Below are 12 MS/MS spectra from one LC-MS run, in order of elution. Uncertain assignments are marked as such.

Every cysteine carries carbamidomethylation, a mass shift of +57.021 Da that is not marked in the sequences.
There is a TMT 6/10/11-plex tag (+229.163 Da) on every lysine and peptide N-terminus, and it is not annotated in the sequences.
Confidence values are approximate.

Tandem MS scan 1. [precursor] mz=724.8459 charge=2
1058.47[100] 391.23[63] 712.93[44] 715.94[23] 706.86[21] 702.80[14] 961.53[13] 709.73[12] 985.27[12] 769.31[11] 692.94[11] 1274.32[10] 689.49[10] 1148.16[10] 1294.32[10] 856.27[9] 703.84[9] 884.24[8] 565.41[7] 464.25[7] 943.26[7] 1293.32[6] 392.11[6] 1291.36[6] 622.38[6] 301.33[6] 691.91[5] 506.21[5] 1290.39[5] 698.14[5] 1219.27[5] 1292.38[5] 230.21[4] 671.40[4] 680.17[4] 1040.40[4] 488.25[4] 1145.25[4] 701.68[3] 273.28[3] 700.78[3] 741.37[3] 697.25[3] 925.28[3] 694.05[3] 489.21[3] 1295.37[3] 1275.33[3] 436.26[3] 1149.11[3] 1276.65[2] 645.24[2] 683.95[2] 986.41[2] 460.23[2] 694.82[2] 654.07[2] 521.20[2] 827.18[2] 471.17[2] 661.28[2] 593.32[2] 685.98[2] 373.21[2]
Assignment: AYTGFSSN[+0.9840]SER (confidence 99%)
Matched intensity: 57%
Source protein: Protein phosphatase 1G (PPM1G, O15355)
Residues: 210-220
Precursor neutral mass: 1447.677 Da
Residues the ladder does not order: none
Annotation: 273.28 -> a1, 391.23 -> y3, 392.11 -> y3 M+1, 436.26 -> a2, 464.25 -> b2, 488.25 -> y4-H2O, 506.21 -> y4, 565.41 -> b3, 622.38 -> b4, 680.17 -> y6, 715.94 -> prec-H2O(2+), 741.37 -> a5, 769.31 -> b5, 856.27 -> b6, 884.24 -> y8, 925.28 -> b7-H2O, 943.26 -> b7, 985.27 -> y9, 986.41 -> y9 M+1, 1040.40 -> b8-H2O, 1058.47 -> b8, 1145.25 -> b9, 1148.16 -> y10, 1149.11 -> y10 M+1, 1274.32 -> b10, 1275.33 -> b10 M+1

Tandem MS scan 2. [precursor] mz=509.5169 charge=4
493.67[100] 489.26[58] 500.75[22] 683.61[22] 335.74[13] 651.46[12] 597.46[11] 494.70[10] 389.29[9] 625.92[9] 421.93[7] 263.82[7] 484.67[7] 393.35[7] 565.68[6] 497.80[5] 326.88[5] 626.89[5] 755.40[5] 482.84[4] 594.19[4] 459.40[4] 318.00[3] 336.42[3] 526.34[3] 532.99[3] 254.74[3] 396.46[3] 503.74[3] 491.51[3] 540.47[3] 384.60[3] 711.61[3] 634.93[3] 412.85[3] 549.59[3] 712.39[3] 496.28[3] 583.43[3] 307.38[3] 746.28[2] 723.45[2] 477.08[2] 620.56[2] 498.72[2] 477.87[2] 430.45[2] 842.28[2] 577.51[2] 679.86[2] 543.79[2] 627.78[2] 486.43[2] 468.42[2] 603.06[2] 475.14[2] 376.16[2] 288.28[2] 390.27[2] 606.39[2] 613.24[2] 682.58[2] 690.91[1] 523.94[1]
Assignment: KGM[+15.9949]WSEGN[+0.9840]GSHTIR (confidence 98%)
Matched intensity: 33%
Source protein: Staphylococcal nuclease domain-containing protein 1 (SND1, Q7KZF4)
Residues: 161-174
Precursor neutral mass: 2034.038 Da
Residues the ladder does not order: K1-W4, S5-E6, G9-S10, T12-R14
Annotation: 335.74 -> y6(2+), 389.29 -> y3, 390.27 -> y3 M+1, 393.35 -> y7(2+), 489.26 -> b4(2+), 526.34 -> y4, 597.46 -> b6(2+), 625.92 -> b7(2+), 683.61 -> b8(2+), 755.40 -> b10(2+), 842.28 -> y8

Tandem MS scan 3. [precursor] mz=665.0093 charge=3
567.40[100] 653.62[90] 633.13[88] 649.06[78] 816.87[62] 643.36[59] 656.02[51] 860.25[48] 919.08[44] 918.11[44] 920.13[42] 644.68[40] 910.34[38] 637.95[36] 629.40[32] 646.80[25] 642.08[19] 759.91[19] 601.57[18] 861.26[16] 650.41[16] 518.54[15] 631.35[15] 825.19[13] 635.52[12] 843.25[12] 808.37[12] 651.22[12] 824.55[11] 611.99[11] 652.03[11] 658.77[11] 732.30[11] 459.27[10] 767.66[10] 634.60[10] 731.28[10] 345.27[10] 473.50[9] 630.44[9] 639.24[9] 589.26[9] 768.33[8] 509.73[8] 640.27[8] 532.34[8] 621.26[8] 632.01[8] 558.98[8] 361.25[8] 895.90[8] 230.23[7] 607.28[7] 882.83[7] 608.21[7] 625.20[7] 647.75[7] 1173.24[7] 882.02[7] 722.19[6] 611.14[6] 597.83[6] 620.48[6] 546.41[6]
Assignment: N[+0.9840]NSDKDQSLGNWR (confidence 60%); NN[+0.9840]SDKDQSLGNWR (confidence 35%)
Source protein: Lamin-B2 (LMNB2, Q03252)
Residues: 490-502
Precursor neutral mass: 1992.006 Da
Annotation (top candidate): 345.27 -> b1, 361.25 -> y2, 459.27 -> b2, 509.73 -> b5(2+), 532.34 -> y4, 546.41 -> b3, 567.40 -> b6(2+), 631.35 -> b7(2+), 643.36 -> b4-H2O, 731.28 -> b9(2+), 732.30 -> y6, 759.91 -> b10(2+), 768.33 -> y11(2+), 808.37 -> b11-NH3(2+) or b11-H2O(2+), 816.87 -> b11(2+), 825.19 -> y12(2+), 860.25 -> y7, 861.26 -> y7 M+1, 910.34 -> b12(2+)

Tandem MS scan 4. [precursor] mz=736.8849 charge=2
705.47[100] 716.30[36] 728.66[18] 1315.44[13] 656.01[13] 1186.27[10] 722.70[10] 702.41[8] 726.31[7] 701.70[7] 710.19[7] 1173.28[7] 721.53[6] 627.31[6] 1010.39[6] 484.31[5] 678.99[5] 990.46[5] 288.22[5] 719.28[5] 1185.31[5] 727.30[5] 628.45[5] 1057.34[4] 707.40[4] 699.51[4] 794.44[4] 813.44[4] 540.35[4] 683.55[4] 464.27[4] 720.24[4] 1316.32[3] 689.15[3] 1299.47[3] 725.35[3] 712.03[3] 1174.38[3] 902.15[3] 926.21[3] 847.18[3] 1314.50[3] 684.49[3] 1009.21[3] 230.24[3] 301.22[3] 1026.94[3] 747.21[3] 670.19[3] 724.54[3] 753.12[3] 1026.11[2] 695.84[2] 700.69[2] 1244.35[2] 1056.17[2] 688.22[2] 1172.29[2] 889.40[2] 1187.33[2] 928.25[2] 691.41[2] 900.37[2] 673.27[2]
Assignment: AYYVSNEELR (confidence 75%)
Precursor neutral mass: 1471.755 Da
Annotation: 288.22 -> y2, 301.22 -> b1, 464.27 -> b2, 627.31 -> b3, 726.31 -> b4, 728.66 -> prec-NH3(2+), 747.21 -> y6, 813.44 -> b5

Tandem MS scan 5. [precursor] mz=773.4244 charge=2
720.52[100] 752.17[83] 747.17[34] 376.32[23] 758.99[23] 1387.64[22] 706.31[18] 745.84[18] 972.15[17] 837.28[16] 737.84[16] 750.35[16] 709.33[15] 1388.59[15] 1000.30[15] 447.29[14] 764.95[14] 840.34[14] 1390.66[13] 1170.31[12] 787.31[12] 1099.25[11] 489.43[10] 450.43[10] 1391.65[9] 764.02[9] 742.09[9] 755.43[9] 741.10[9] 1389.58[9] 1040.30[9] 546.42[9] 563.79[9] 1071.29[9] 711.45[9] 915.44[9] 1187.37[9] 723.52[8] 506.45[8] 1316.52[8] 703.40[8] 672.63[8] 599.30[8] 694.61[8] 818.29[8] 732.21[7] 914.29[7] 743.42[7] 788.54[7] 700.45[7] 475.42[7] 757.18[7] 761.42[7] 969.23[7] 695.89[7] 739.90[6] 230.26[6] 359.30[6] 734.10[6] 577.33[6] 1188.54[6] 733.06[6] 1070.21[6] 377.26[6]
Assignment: Q[+0.9840]FAEMYVAK (confidence 99%)
Matched intensity: 21%
Source protein: Elongation factor 2 (EEF2, P13639)
Residues: 227-235
Precursor neutral mass: 1544.834 Da
Residues the ladder does not order: none
Annotation: 376.32 -> y1, 377.26 -> y1 M+1, 447.29 -> y2, 546.42 -> y3, 577.33 -> b3, 706.31 -> b4, 709.33 -> y4, 837.28 -> b5, 840.34 -> y5, 969.23 -> y6, 1000.30 -> b6, 1040.30 -> y7, 1099.25 -> b7, 1187.37 -> y8, 1188.54 -> y8 M+1

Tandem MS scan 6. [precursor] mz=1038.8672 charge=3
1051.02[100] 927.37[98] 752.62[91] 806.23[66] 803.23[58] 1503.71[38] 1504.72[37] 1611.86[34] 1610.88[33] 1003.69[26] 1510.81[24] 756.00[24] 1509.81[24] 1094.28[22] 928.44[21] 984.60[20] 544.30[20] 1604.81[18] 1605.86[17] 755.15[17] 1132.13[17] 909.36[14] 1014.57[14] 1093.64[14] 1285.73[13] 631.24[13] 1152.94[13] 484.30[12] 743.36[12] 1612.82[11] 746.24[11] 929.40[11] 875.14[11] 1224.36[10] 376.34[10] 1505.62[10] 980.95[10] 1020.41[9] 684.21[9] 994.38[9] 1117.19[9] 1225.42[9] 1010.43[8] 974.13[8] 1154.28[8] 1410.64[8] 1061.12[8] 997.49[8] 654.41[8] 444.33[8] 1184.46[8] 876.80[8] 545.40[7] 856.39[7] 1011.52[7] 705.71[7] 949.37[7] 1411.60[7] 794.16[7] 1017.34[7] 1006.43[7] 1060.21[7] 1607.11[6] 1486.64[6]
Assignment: TLPLTTAPEAGEVTPSDSGGQEDSPAK at M+1 (confidence 99%)
Matched intensity: 63%
Source protein: Transforming acidic coiled-coil-containing protein 2 (TACC2, O95359)
Residues: 2233-2259
Precursor neutral mass: 3113.580 Da (M+1 peak)
Residues the ladder does not order: T1-L2, P3-L4, P8-E9, A10-E12, P15-G20, Q21-E22, P25-A26
Annotation: 376.34 -> y1, 444.33 -> b2, 544.30 -> y3, 545.40 -> y3 M+1, 631.24 -> y4, 654.41 -> b4, 743.36 -> y13-H2O(2+), 746.24 -> y5, 752.62 -> y13(2+), 803.23 -> y14(2+), 806.23 -> b14(2+), 856.39 -> b6, 927.37 -> b7, 928.44 -> b7 M+1, 980.95 -> y18(2+), 1003.69 -> y7, 1006.43 -> b8-H2O, 1094.28 -> y20(2+), 1184.46 -> b22(2+), 1285.73 -> b24(2+), 1410.64 -> b12, 1411.60 -> b12 M+1, 1486.64 -> y13-NH3, 1503.71 -> y13, 1504.72 -> y13 M+1, 1509.81 -> b13, 1510.81 -> b13 M+1, 1604.81 -> y14, 1605.86 -> y14 M+1, 1610.88 -> b14, 1611.86 -> b14 M+1

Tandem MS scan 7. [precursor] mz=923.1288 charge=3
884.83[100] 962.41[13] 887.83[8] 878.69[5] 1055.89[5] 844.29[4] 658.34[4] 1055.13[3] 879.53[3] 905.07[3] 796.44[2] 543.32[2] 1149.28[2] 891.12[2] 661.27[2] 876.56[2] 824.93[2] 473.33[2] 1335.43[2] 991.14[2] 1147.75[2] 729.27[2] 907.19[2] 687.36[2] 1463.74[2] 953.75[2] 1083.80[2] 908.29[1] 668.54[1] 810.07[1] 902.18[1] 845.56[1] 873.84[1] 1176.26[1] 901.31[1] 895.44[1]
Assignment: NQSQGYNQWQQGQFWGQKP (confidence 90%)
Matched intensity: 67%
Source protein: Heterogeneous nuclear ribonucleoprotein U (HNRNPU, Q00839)
Residues: 797-815
Precursor neutral mass: 2766.365 Da
Residues the ladder does not order: N1-Q11, G12-F14, G16-K18
Annotation: 658.34 -> y4, 796.44 -> b11(2+), 844.29 -> y5, 884.83 -> b18(3+), 962.41 -> b14(2+), 1055.89 -> b15(2+)

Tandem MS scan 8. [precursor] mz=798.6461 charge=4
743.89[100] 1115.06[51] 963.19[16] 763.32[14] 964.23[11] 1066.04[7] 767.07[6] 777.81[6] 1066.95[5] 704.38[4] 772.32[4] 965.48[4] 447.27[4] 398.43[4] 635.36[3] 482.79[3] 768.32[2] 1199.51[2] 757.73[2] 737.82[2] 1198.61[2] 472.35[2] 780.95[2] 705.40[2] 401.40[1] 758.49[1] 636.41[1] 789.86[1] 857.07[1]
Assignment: EIYCPAPPQIDNGIIQGERDHYGYR at M+1 (confidence 80%); EIYCPAPPQIDN[+0.9840]GIIQGERDHYGYR (confidence 5%)
Source protein: Complement decay-accelerating factor (CD55, P08174)
Residues: 222-246
Precursor neutral mass: 3190.555 Da (M+1 peak)
Annotation (top candidate): 472.35 -> b2, 635.36 -> b3, 636.41 -> b3 M+1, 767.07 -> y20(3+), 963.19 -> b6, 964.23 -> b6 M+1, 1066.04 -> y18(2+)

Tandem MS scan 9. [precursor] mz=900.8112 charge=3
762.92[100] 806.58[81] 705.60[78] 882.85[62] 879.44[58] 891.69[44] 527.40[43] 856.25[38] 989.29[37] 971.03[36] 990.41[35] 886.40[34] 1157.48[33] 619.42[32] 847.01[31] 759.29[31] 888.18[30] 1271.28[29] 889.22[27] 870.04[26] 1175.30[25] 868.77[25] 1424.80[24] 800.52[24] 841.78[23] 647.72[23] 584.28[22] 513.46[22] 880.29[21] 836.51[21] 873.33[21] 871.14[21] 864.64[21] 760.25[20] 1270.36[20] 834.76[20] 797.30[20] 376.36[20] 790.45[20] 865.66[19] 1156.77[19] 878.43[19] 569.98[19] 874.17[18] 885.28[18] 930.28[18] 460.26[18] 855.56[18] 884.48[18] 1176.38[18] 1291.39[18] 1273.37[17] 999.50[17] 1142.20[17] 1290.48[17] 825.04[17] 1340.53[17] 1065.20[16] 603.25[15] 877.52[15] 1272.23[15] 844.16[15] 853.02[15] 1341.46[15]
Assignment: SKEYSIAGDDSVTEGVTDLVR at M+1 (confidence 99%)
Matched intensity: 41%
Source protein: Small G protein signaling modulator 3 (SGSM3, Q96HU1)
Residues: 541-561
Precursor neutral mass: 2699.412 Da (M+1 peak)
Residues the ladder does not order: S1-S5, I6-A7, T17-D18, L19-R21
Annotation: 527.40 -> b5(2+), 603.25 -> y5, 619.42 -> b7(2+), 647.72 -> b8(2+), 705.60 -> b9(2+), 759.29 -> y7, 762.92 -> b10(2+), 797.30 -> b11-H2O(2+), 806.58 -> b11(2+), 847.01 -> b12-H2O(2+), 856.25 -> b12(2+), 888.18 -> y8, 971.03 -> b14(2+), 989.29 -> y9, 999.50 -> b15(2+), 1157.48 -> b18(2+), 1175.30 -> y11, 1176.38 -> y11 M+1, 1290.48 -> y12

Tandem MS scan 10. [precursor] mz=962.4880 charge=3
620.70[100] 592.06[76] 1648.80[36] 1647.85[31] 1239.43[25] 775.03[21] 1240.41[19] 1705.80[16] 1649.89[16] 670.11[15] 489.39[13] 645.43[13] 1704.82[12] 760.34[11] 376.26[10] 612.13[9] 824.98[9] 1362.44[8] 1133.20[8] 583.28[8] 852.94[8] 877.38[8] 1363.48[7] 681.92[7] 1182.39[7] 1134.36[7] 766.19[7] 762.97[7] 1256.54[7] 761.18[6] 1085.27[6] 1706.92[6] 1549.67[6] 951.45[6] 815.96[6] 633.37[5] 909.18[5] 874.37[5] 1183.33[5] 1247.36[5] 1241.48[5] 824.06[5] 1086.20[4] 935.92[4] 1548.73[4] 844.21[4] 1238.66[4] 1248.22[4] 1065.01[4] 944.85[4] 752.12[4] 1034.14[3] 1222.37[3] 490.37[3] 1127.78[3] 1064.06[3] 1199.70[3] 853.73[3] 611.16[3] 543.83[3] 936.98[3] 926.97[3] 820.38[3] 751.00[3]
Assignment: QFQN[+0.9840]GNDVNDWVGPPNNNGVIK (confidence 65%); QFQNGN[+0.9840]DVNDWVGPPNNNGVIK (confidence 15%); QFQNGNDVN[+0.9840]DWVGPPNNNGVIK (confidence 10%)
Precursor neutral mass: 2884.442 Da
Annotation (top candidate): 376.26 -> y1, 489.39 -> y2, 490.37 -> y2 M+1, 633.37 -> b3, 645.43 -> y4, 775.03 -> b11(2+), 852.94 -> b13(2+), 1064.06 -> b17(2+), 1238.66 -> y10, 1548.73 -> b11, 1647.85 -> b12, 1648.80 -> b12 M+1, 1704.82 -> b13

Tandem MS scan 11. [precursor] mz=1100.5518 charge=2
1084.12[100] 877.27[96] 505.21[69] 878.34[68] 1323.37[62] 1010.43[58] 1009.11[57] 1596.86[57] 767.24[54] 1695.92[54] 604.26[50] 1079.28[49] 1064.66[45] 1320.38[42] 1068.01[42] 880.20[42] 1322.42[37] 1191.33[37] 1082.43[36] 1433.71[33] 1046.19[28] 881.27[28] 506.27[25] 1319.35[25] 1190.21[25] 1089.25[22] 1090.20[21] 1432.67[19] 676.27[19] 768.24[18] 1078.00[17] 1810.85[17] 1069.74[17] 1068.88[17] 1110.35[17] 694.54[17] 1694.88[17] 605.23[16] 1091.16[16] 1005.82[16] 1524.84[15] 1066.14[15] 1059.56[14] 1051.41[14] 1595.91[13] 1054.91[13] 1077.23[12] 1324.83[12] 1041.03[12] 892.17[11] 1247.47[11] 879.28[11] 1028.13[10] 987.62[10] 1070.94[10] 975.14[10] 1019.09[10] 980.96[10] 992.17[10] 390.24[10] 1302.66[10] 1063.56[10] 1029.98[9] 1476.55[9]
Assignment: CDVYIETPDTGGVFIAGR at M+1 (confidence 99%)
Matched intensity: 42%
Source protein: Galactocerebrosidase (GALC, P54803)
Residues: 564-581
Precursor neutral mass: 2199.089 Da (M+1 peak)
Residues the ladder does not order: T10-R18
Annotation: 390.24 -> b1, 505.21 -> b2, 506.27 -> b2 M+1, 604.26 -> b3, 605.23 -> b3 M+1, 767.24 -> b4, 768.24 -> b4 M+1, 877.27 -> y9, 878.34 -> y9 M+1, 880.20 -> b5, 881.27 -> b5 M+1, 992.17 -> y10, 1009.11 -> b6, 1082.43 -> a7, 1089.25 -> y11, 1110.35 -> b7, 1190.21 -> y12, 1319.35 -> y13, 1322.42 -> b9, 1432.67 -> y14, 1694.88 -> y16

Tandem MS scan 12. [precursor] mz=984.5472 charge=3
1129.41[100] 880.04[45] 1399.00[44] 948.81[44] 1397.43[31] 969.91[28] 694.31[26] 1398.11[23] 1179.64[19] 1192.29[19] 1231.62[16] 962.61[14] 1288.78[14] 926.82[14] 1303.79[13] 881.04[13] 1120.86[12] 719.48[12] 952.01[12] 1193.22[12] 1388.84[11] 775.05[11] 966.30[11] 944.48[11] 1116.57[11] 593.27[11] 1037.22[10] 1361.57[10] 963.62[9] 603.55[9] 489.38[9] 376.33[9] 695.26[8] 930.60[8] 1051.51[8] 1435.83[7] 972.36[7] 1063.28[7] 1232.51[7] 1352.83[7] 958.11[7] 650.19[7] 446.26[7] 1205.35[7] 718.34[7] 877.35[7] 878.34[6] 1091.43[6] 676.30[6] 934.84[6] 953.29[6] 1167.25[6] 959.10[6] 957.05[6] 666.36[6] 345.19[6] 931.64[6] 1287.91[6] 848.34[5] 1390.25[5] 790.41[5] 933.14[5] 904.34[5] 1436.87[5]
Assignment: DTFTPSGQEPILTEKETELK at M+1 (confidence 99%)
Matched intensity: 49%
Source protein: Microtubule-associated protein 2 (MAP2, P11137)
Residues: 424-443
Precursor neutral mass: 2950.620 Da (M+1 peak)
Residues the ladder does not order: P5-S6, G7-Q8, P10-I11, T13-E14
Annotation: 345.19 -> b1, 376.33 -> y1, 446.26 -> b2, 489.38 -> y2, 593.27 -> b3, 603.55 -> y6(2+), 666.36 -> a4, 676.30 -> b4-H2O, 694.31 -> b4, 695.26 -> b4 M+1, 718.34 -> y8(2+), 719.48 -> y4, 775.05 -> y9(2+), 848.34 -> y5, 880.04 -> y11(2+), 944.48 -> y12(2+), 1037.22 -> y14(2+), 1116.57 -> b16(2+), 1129.41 -> y16(2+), 1167.25 -> b17(2+), 1179.64 -> y17(2+), 1192.29 -> b9, 1193.22 -> b9 M+1, 1231.62 -> b18(2+), 1303.79 -> y19(2+), 1435.83 -> y8, 1436.87 -> y8 M+1

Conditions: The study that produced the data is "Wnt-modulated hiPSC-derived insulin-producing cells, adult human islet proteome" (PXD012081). The sample under study is from Homo sapiens. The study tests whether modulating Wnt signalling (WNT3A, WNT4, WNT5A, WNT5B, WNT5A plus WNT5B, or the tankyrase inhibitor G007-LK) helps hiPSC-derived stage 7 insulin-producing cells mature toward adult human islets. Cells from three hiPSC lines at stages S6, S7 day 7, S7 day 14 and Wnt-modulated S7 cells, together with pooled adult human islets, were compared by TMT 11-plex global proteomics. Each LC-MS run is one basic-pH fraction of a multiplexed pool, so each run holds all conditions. Conditions of this sample: run type: fraction series; material: hiPSC-derived pancreatic endocrine cells and adult pancreatic islets (mixed in TMT pool); extract: basic pH reversed-phase peptide fraction. Digestion was done with trypsin. Data were collected with CID fragmentation on Orbitrap Fusion. Fragment tolerance: 0.5 m/z.